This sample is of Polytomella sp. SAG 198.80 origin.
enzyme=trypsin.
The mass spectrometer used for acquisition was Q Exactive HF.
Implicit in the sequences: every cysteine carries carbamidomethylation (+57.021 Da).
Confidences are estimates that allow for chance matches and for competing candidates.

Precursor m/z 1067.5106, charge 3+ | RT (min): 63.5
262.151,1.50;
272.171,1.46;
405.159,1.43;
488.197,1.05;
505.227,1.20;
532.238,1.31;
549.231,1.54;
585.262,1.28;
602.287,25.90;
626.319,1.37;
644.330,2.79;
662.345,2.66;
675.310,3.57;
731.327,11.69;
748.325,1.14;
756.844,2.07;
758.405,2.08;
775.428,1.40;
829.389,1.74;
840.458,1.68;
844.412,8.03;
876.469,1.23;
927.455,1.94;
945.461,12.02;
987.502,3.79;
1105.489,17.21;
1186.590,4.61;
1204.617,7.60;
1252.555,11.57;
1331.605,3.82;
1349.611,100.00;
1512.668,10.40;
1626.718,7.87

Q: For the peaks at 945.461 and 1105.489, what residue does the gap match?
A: The distance between the peaks is 160.028, which fits the residue mass of cysteine (C) with carbamidomethylation, 160.031.

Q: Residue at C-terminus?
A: Arginine, i.e. R.

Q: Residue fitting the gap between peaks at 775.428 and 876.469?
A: Taking the difference yields 101.041, in agreement with threonine (T), residue mass 101.048.

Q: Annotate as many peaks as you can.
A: 262.151 y2+, 505.227 y4+, 602.287 y5+, 731.327 y6+, 844.412 y7+, 945.461 y8+, 1105.489 y9+, 1252.555 y10+, 1349.611 y11+, 675.310 y11++, 1512.668 y12+, 756.844 y12++, 1626.718 y13+, 662.345 b6+, 775.428 b7+, 876.469 b8+, 1204.617 b11+, 585.262 y5-NH3+, 927.455 y8-H2O+, 1331.605 y11-H2O+, 748.325 y12-NH3++, 532.238 b5-NH3+, 644.330 b6-H2O+, 758.405 b7-NH3+, 987.502 b9-H2O+, 1186.590 b11-H2O+, 405.159 internal-PFC

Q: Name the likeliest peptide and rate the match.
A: SSLFNLLTEQAVAAENYPFCTIEPNESR
Confidence: high
Runners-up: none found

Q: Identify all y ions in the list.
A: y2, y4, y5, y6, y7, y8, y9, y10, y11, y12 and y13.

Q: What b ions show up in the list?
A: b6, b7, b8 and b11.

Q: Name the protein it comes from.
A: Obg-like ATPase homolog (PPAR00522_LOCUS8936, A0A7S0UYI7, Polytomella parva), residues 38 to 65.

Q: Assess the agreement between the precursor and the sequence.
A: Theoretical m/z = 1067.5117, thus error = -1.0 ppm.